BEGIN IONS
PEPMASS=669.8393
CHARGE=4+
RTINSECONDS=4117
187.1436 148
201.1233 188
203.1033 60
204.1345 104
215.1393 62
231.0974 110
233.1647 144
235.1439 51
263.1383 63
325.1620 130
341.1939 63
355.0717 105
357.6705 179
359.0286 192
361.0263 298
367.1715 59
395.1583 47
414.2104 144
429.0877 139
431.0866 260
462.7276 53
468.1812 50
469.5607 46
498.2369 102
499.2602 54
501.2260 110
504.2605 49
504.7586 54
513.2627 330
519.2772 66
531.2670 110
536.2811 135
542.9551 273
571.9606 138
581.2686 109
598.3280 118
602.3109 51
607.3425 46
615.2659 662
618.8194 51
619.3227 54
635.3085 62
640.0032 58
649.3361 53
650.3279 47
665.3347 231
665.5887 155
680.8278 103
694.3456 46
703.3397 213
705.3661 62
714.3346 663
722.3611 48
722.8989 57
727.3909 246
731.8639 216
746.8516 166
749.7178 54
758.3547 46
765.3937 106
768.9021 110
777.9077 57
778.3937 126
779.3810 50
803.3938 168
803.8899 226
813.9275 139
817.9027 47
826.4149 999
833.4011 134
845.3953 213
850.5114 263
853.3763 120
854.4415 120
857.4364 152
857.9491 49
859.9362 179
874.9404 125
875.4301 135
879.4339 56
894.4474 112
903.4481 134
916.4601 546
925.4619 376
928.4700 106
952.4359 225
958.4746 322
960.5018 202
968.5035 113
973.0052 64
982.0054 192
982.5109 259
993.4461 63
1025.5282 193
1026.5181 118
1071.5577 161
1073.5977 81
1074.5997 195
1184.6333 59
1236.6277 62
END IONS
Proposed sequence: NRVEVC[+57.0215]SLLLSHGADPTLVNC[+57.0215]HGK
Match confidence: firm, 99%
Formula: C112H186N36O36S2
Precursor mass error: +0.3 ppm
Backbone bonds with an ion: 17 of 23
Order taken from the database: N1-E4, H12-A14, G23-K24
Matched peaks:
b15^2+: 826.41
y6: 714.33
y5: 615.27
b17^2+: 925.46
y9^2+: 513.26
b8: 958.47
b18^2+ isotope: 982.51
precursor-18^4+: 665.33
y15^2+ isotope: 803.89
b7: 845.40
y13^2+: 703.34
y9: 1025.53
b18^2+: 982.01
internal SL: 201.12
y16^2+: 859.94
y6^2+: 357.67
y15^2+: 803.39
y14^2+: 746.85
b9: 1071.56
precursor-17^4+: 665.59
internal TL-28: 187.14
y7^2+: 414.21
b9^2+: 536.28
b16^2+: 874.94
b5: 598.33
b14^2+: 768.90
y4: 501.23
y8: 928.47
y2: 204.13
y14^3+: 498.24
b18-18^2+: 973.01
y3: 341.19
internal TL: 215.14
b10: 1184.63
y9-18^2+ isotope: 504.76
b4: 499.26
b21^3+: 779.38
y9-18^2+: 504.26
b15-17^2+: 817.90
b6: 758.35

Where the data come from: Sampled organism(s): Homo sapiens. Sample details: strain: U2OS; extract: His10-SUMO-2 conjugate purification (denaturing). The protease here was trypsin. Dissociation method: HCD.